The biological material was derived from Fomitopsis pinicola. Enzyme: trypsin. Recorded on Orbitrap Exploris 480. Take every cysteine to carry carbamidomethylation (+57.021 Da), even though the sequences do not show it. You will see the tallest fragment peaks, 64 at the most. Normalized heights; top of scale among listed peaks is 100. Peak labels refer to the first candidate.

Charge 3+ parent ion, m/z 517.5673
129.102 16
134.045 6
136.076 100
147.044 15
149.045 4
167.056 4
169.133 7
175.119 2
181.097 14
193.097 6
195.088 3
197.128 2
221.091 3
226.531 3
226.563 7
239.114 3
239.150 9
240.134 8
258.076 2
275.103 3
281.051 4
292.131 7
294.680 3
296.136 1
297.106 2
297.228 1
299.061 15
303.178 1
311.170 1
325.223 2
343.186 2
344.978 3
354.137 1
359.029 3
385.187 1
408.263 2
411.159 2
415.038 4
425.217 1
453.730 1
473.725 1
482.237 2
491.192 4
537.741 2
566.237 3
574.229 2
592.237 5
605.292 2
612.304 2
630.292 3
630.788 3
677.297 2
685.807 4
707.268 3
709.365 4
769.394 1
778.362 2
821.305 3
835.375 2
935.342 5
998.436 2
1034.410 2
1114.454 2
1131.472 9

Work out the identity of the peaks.
y1 (134.045) | imm(Y) (136.076) | int. PV-CO (169.133) | int. GY-CO (193.097) | int. HG (195.088) | int. PV (197.128) | int. GY (221.091) | int. TH (239.114) | b2-NH3 (275.103) | b2 (292.131) | int. THG (296.136) | y2 (297.106) | int. PVN (311.170) | int. KPV (325.223) | y6++ (354.137) | y7++ (411.159) | int. PVNN (425.217) | y4 (491.192) | y10++ (566.237) | y5-H2O (574.229) | y5 (592.237) | y11++ (630.292) | y12-NH3++ (685.807) | y6 (707.268) | y7 (821.305) | y8 (935.342) | y9 (1034.410) | y10-NH3 (1114.454) | y10 (1131.472)

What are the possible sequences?
YQKPVNNDTHGYD
Reliability: secure, 99%
Could also be: n/a

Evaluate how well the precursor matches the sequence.
Error +0.2 ppm vs. calculated m/z 517.5672.

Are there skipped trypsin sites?
No.

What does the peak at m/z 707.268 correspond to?
For m/z 707.268, the assignment is y6: the last 6 residues (DTHGYD), charge 1+.

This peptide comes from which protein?
GMC oxidoreductase (DAEQUDRAFT_702076, A0A165U9X1, Daedalea quercina), residues 134 to 146 (shared; other genes: 1).